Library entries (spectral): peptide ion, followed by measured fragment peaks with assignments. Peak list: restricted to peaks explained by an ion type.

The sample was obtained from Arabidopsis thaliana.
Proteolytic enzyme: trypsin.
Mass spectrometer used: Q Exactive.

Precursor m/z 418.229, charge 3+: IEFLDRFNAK
432.242[273] y7 2+
497.263[113] y8-NH3 2+
505.778[999] y8 2+
561.289[533] y9-H2O 2+
570.299[719] y9 2+
618.339[83] y5-NH3
635.366[174] y5
733.368[265] y6-NH3
750.395[518] y6
846.451[274] y7-NH3
863.476[745] y7
Estimated confidence: firm

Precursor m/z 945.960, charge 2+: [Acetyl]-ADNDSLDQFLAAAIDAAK
404.208[328] y4
458.148[284] b4
517.305[235] y5
527.167[384] b5-H2O
545.186[249] b5
588.333[359] y6
640.251[176] b6-H2O
659.374[539] y7
730.413[422] y8
843.505[679] y9
990.555[334] y10
1048.414[216] b9
1101.585[204] y11-NH3
1118.612[292] y11
1233.668[999] y12
1346.736[461] y13
Estimated confidence: firm

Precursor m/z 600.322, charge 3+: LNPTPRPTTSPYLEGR
637.332[32] y5
678.345[58] y12-H2O 2+
687.368[305] y12 2+
734.378[72] y6
737.891[105] y13 2+
777.410[153] y14-H2O 2+
786.413[999] y14 2+
821.415[22] y7
843.440[92] y15 2+
1120.563[113] y10
Estimated confidence: firm

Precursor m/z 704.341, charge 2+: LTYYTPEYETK
360.193[356] b3-H2O
519.207[223] int PEYE
540.267[299] y4
620.260[163] int PEYET
669.311[59] y5
748.355[56] y6-H2O
867.415[999] y7
1012.462[155] y8-H2O
1030.472[868] y8
1193.539[939] y9
1294.585[317] y10
Estimated confidence: firm